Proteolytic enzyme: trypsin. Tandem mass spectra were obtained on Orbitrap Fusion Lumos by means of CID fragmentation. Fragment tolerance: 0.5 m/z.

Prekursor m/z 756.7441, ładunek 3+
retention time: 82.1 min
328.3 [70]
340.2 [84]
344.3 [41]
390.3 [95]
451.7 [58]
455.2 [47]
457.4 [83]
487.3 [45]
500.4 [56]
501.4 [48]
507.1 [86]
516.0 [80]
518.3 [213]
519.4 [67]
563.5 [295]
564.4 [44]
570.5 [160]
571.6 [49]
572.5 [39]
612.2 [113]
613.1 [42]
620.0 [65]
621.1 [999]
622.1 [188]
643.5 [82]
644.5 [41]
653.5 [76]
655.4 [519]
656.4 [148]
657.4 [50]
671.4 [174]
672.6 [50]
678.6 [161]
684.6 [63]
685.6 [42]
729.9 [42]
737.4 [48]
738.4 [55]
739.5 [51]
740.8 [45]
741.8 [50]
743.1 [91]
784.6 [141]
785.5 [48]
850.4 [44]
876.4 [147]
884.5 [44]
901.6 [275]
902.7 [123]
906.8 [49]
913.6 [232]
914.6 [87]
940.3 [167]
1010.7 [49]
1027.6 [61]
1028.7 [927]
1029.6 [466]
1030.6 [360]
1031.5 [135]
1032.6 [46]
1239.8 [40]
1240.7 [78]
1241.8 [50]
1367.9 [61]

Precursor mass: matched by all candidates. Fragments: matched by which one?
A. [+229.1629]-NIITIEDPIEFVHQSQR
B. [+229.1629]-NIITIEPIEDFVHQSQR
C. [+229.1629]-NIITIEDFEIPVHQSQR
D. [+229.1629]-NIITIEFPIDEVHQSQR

A - [+229.1629]-NIITIEDPIEFVHQSQR. The counts of b and y ions that match are 25 for A, 20 for B, 19 for C and 16 for D.

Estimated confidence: 99%
Marked peaks:
- y3, 390.3
- y4, 518.3
- y5, 655.4
- y5++, 328.3
- y7, 901.6
- y8++, 516.0
- y10, 1240.7
- y10++, 621.1
- y11++, 678.6
- y12++, 743.1
- b1, 344.3
- b2, 457.4
- b3, 570.5
- b4, 671.4
- b5, 784.6
- b6, 913.6
- b7, 1028.7
- b9++, 620.0
- b10, 1367.9
- b10++, 684.6
- b13++, 876.4
- b14++, 940.3
- y4-H2O, 500.4
- y6-NH3, 737.4
- y7-NH3, 884.5
- b4-H2O, 653.5
- b7-H2O, 1010.7
- a4, 643.5
- b8++ or y9-H2O++, 563.5
- y4 iso1, 519.4
- b3 iso1, 571.6
- y5 iso1, 656.4
- b4 iso1, 672.6
- b5 iso1, 785.5
- y7 iso1, 902.7
- b6 iso1, 914.6
- b7 iso1, 1029.6
- y10 iso1, 1241.8